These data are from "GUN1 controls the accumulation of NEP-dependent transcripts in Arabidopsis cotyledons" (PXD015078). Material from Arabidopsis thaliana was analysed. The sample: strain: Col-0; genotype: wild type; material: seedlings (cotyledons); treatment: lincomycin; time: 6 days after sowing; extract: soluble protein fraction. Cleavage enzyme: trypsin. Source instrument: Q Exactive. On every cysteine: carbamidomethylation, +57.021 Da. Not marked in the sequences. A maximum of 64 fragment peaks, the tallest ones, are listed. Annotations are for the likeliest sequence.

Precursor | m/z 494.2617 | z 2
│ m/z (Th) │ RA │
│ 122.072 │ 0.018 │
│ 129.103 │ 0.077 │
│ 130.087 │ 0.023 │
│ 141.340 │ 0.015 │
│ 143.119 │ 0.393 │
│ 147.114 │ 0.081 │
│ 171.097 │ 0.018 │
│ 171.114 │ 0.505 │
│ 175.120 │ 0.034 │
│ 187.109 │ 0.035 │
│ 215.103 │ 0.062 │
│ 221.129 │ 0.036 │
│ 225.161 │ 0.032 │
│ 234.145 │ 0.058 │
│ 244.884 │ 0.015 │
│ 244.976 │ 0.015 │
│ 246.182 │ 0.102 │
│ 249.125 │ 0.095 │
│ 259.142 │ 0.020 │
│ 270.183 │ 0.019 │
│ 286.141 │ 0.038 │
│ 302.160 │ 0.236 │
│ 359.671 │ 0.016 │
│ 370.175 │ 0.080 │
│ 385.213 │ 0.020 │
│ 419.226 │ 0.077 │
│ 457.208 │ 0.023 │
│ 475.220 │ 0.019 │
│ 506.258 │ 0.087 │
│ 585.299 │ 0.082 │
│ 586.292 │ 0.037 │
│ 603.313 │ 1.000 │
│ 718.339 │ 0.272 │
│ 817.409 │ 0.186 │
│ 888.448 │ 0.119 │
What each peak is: 603.313: y6; 171.114: b2; 143.119: a2; 718.339: y7; 302.160: y6^2; 817.409: y8; 888.448: y9; 506.258: y5; 585.299: y6-H2O; 147.114: y1; 370.175: internal-PSGQ; 419.226: y4; 129.103: y1-H2O; 215.103: internal-VD; 234.145: y2; 286.141: internal-AVD; 586.292: y6-NH3; 187.109: internal-VD-CO; 457.208: internal-PSGQS; 130.087: y1-NH3; 385.213: b4; 270.183: b3; 359.671: y7^2
Suggested sequence: VAVDPSGQSK [very high]
Chemical formula: C41H70N12O16
Calculated monoisotopic mass: 986.5033 Da
Share of listed intensity explained: 89%
Bonds covered: 8 of 9
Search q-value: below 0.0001
Precursor neutral mass: 986.509 Da